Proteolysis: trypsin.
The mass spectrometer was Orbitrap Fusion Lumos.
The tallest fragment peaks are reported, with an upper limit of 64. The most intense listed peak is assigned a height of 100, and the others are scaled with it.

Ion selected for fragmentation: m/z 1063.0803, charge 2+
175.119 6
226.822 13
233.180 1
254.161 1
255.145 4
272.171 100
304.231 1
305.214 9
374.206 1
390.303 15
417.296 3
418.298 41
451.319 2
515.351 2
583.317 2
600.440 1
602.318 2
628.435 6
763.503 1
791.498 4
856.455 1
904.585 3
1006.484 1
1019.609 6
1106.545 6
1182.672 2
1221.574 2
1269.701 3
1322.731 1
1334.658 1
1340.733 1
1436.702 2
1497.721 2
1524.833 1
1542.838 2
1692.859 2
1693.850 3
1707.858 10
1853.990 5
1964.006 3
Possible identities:
1. [TMTpro]-LPIYLDYSATTPVDPR - confident
Elemental formula: C92[13C]7H154N20[15N]2O29; Theoretical neutral mass: 2124.1428 Da; Precursor neutral mass: 2124.146 Da
Peak identities: 272.171 -> y2; 418.298 -> b1; 390.303 -> a1; 1707.858 -> y15; 305.214 -> whole tag; 1019.609 -> b6; 628.435 -> b3; 1106.545 -> y10; 175.119 -> y1; 1853.990 -> b14; 791.498 -> b4; 255.145 -> y2-NH3; 904.585 -> b5; 1269.701 -> b8; 602.318 -> internal-PIYLD; 1542.838 -> b11; 1182.672 -> b7; 1221.574 -> y11; 1497.721 -> y13; 515.351 -> b2; 583.317 -> y5; 1334.658 -> y12; 1340.733 -> b9; 374.206 -> internal-PIY; 254.161 -> y2-H2O; 763.503 -> a4; 1524.833 -> b11-H2O; 1322.731 -> b9-H2O; 856.455 -> y8; 600.440 -> a3